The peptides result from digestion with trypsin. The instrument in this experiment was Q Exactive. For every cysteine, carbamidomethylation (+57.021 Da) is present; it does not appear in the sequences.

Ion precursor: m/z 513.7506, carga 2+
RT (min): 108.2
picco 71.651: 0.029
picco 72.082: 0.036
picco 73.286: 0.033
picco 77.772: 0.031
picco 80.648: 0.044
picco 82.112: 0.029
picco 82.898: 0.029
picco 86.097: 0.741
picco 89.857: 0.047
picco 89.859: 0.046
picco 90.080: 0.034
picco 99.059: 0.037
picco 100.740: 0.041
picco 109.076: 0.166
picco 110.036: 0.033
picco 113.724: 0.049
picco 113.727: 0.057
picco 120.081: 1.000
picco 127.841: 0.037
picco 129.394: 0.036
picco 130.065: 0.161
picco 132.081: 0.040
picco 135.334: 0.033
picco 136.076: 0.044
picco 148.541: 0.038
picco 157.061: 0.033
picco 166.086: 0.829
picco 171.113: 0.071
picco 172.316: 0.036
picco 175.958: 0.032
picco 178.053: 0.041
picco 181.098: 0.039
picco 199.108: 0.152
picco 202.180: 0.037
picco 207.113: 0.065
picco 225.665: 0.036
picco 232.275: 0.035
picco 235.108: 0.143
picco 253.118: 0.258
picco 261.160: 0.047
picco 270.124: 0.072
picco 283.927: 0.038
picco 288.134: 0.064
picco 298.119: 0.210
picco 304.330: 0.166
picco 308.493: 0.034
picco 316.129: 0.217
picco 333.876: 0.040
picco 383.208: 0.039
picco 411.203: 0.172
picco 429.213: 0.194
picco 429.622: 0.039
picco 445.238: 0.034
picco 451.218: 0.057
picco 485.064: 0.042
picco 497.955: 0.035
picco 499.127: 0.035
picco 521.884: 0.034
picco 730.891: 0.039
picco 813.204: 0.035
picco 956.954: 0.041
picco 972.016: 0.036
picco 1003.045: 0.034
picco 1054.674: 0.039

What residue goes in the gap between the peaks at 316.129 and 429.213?
Subtraction gives 113.084, which matches the residue mass of leucine or isoleucine (L/I) (113.084).

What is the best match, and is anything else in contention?
#1 EWLFPTSF, probability 0.95

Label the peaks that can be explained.
imm. L/I (86.097); imm. F (120.081); y(1) (166.086); int. PT-CO (171.113); int. PT-H2O (181.098); int. PT (199.108); y(2)-H2O (235.108); y(2) (253.118); int. LF (261.160); a(2) (288.134); b(2)-H2O (298.119); b(2) (316.129); b(3)-H2O (411.203); b(3) (429.213); y(4) (451.218)

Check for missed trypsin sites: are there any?
No missed sites.

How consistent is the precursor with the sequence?
+0.8 ppm, based on a calculated m/z of 513.7502.